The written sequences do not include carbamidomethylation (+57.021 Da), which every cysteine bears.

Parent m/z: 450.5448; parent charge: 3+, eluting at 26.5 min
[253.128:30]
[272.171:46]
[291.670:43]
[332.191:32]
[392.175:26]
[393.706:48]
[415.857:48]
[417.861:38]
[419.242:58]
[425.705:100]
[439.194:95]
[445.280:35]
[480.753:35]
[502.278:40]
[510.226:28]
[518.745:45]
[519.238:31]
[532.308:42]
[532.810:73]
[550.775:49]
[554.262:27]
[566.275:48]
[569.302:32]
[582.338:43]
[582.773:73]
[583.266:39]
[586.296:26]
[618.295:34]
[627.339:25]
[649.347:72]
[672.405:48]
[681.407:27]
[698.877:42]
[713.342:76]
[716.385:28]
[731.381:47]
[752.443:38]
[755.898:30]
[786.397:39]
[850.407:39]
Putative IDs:
* NAGAWHFM(+15.99)FPR - firm, 99%
Modified residues: oxidation on M8; Formula: C63H84N18O14S; Monoisotopic mass: 1348.6135 Da; Bond coverage: 9 of 10; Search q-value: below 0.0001; Order not fixed by the main ion series: P10-R11
What each peak is: 272.171 y2+, 419.242 y3+, 566.275 y4+, 713.342 y5+, 850.407 y6+, 425.705 y6++, 518.745 y7++, 554.262 y8++, 582.773 y9++, 618.295 y10++, 502.278 y4-CH4SO+, 649.347 y5-CH4SO+, 393.706 y6-CH4SO++, 510.226 y7-NH3++, 550.775 y9-CH4SO++, 586.296 y10-CH4SO++

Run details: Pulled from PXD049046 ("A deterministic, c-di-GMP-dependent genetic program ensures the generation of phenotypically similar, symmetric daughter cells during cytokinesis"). The sample analysed here came from Myxococcus xanthus. Proteins were digested with trypsin. These are HCD spectra acquired on Orbitrap Exploris 480.